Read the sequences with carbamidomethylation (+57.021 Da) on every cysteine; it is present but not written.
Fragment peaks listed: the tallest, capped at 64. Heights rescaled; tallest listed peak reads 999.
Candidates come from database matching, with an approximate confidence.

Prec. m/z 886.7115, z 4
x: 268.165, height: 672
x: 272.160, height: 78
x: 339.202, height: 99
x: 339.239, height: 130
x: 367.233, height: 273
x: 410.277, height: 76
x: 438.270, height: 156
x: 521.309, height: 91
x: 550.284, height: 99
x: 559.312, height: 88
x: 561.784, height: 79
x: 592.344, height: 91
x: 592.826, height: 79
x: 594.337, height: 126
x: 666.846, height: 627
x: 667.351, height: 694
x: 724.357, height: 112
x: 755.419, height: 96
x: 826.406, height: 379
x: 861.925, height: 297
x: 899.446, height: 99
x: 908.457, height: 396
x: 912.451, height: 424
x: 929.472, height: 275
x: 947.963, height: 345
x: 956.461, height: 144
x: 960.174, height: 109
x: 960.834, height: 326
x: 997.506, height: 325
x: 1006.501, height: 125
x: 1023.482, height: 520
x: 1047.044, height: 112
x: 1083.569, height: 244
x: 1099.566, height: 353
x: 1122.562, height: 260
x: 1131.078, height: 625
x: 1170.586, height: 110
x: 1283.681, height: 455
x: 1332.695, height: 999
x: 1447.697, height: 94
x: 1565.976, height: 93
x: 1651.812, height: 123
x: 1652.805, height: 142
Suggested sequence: LSPDKTADLTGLAPAVVATAGFDPLVDQGEGYAKR - good, 90%
PTMs: none | Chemical formula: C157H251N41O52 | Calculated monoisotopic mass: 3542.8257 Da | Mass error: -2.5 ppm | Share of listed intensity explained: 80% | Backbone bonds with an ion: 14 of 34 | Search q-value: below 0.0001 | Source protein: Acetyl esterase (CCNA_00810, A0A0H3C6L6) | Protein positions: 296-330 | Species: Caulobacter vibrioides | Precursor neutral mass: 3542.817 Da | Order not shown by the fragments: L1-G11, L12-A13, P14-A15, G21-F22, P24-L25, Q28-E30, G31-R35
Identified fragments: y5 594.337, y8 908.457, y9 1023.482, y10 1122.562, y10^2 561.784, y12 1332.695, y12^2 666.846, y13 1447.697, y13^2 724.357, y15 1651.812, y15^2 826.406, y16^2 861.925, y17^2 912.451, y18^2 947.963, y19^2 997.506, y20^2 1047.044, y22^2 1131.078, b11 1099.566, b11^2 550.284, b13 1283.681, internal PAV 268.165, internal LTG 272.160, internal GLAP 339.202, internal PAVV 367.233, internal PAVVA 438.270, y12^2+i 667.351, y15+i 1652.805

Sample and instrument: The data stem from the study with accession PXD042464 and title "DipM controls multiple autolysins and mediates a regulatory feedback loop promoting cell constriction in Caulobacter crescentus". The sample comes from Caulobacter vibrioides. Recorded for this sample: strain: NA1000 derivative; material: cells; extract: anti-FLAG co-immunoprecipitation after formaldehyde crosslinking. Proteolysis: trypsin. For these measurements the instrument was Q Exactive Plus and fragmentation was done by HCD.